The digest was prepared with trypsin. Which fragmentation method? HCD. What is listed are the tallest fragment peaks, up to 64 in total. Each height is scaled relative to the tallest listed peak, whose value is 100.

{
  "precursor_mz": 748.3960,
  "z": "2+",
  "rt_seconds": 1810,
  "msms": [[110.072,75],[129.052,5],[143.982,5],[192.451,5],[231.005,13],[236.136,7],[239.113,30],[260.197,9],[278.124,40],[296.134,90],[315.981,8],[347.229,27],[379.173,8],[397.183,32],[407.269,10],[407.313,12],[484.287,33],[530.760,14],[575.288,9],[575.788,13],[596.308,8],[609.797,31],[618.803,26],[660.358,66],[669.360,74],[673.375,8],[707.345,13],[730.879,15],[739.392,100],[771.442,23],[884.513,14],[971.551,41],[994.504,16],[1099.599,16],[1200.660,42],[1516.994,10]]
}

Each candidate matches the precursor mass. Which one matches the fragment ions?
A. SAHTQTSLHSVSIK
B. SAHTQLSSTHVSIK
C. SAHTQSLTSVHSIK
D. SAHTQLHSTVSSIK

Answer: C, SAHTQSLTSVHSIK.

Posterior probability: 99%
Fragment matches: {"260.197": "y2", "347.229": "y3", "484.287": "y4", "771.442": "y7", "884.513": "y8", "971.551": "y9", "1099.599": "y10", "1200.660": "y11", "669.360": "y12(2+)", "296.134": "b3", "397.183": "b4", "575.288": "b11(2+)", "618.803": "b12(2+)", "660.358": "y12-H2O(2+)", "278.124": "b3-H2O", "379.173": "b4-H2O", "707.345": "b7-H2O", "994.504": "b10-H2O", "609.797": "b12-H2O(2+)", "739.392": "precursor-H2O(2+)", "239.113": "int. HT", "110.072": "imm H", "575.788": "b11(2+) iso1"}